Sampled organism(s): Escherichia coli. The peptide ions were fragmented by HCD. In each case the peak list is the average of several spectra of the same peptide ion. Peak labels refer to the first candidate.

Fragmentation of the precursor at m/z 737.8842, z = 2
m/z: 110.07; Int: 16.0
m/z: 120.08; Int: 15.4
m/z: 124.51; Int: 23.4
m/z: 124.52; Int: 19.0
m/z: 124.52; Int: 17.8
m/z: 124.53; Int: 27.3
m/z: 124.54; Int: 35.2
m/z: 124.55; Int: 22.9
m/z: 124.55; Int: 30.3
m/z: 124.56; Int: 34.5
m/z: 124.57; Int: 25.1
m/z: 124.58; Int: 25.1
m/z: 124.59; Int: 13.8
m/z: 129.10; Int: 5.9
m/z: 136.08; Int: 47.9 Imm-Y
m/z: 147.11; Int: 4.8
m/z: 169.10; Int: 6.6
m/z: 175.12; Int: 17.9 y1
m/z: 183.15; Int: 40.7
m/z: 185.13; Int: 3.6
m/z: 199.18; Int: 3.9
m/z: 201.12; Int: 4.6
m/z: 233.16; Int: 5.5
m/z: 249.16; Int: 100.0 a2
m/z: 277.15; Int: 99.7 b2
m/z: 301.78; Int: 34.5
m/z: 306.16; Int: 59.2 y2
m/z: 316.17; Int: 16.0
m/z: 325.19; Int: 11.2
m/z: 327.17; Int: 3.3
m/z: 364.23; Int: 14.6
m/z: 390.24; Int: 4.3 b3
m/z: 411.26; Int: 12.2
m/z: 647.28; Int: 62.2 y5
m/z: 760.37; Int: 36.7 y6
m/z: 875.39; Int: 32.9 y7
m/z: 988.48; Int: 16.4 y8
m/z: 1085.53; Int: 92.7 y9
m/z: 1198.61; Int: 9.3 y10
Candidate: LYLPLDIPEDMR
Reliability: firm
Modifications: none
Chemical formula: C67H107N15O20S
Calculated monoisotopic mass: 1473.7538 Da